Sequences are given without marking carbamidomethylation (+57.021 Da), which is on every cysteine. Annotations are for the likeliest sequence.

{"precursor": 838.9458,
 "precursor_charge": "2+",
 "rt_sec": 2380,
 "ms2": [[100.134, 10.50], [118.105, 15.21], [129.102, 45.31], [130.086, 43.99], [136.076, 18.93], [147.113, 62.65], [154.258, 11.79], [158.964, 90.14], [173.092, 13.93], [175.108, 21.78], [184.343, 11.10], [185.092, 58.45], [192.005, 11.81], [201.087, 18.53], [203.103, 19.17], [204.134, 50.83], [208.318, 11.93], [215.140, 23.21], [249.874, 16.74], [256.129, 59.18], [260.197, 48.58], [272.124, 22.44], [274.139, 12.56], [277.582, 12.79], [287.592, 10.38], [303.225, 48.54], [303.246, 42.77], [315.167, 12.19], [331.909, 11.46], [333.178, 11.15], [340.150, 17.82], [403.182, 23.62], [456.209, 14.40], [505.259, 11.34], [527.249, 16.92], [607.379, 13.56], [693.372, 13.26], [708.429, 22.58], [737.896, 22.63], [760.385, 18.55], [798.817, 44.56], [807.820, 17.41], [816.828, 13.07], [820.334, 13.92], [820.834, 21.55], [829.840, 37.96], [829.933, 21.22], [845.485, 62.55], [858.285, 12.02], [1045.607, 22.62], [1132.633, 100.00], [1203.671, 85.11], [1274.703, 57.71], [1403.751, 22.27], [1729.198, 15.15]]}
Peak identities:
m/z 129.10: y(1)-18
m/z 130.09: y(1)-17
m/z 147.11: y(1)
m/z 173.09: internal TA
m/z 175.11: a(2)
m/z 185.09: b(2)-18
m/z 201.09: internal AE
m/z 203.10: b(2)
m/z 256.13: b(3)-18
m/z 260.20: y(2)
m/z 272.12: internal AEA
m/z 274.14: b(3)
m/z 403.18: b(4)
m/z 456.21: b(5)-18
m/z 527.25: b(6)-18
m/z 607.38: y(5)
m/z 693.37: y(13)-18^2
m/z 708.43: y(6)
m/z 737.90: y(14)^2
m/z 829.93: precursor-18^2
m/z 845.49: y(7)
m/z 1045.61: y(9)
m/z 1132.63: y(10)
m/z 1203.67: y(11)
m/z 1274.70: y(12)
m/z 1403.75: y(13)
Matches:
* TTAEAASTVHTSFILK (99%)
Mods: none; Chemical formula: C74H121N19O25; Calculated mass: 1675.8781 Da; Mass error: -0.6 ppm; Backbone bonds with an ion: 11 of 15; Protein match: Probable small ribosomal subunit protein cS23 (slr0923, Q55385); Location: 2-17; Observed mass: 1675.877 Da; Order not shown by the fragments: T8-V9, S12-I14

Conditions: Sample origin: Synechocystis sp. PCC 6803. The study examines how chlorophyll synthase (ChlG) associates with Ycf39 and the high-light-inducible proteins HliC and HliD during photosystem II biogenesis in Synechocystis. FLAG-tagged ChlG complexes were pulled down from thylakoid membranes and quantified by mass spectrometry against 15N-labelled artificial protein standards. The deposited runs are two replicate pulldowns from the HliC knock-out strain after a shift to high light. Conditions of this sample: strain: FLAG-ChlG/ΔchlG/ΔhliC; genotype: FLAG-tagged ChlG, chlG deletion, hliC knockout; material: thylakoid membranes; treatment: high light (300 µmol photons m-2 s-1); time: 2 h high light; medium: BG11; extract: anti-FLAG pulldown of FLAG-ChlG complexes. Proteins were subjected to digestion with trypsin. The measurements were made on Q Exactive HF.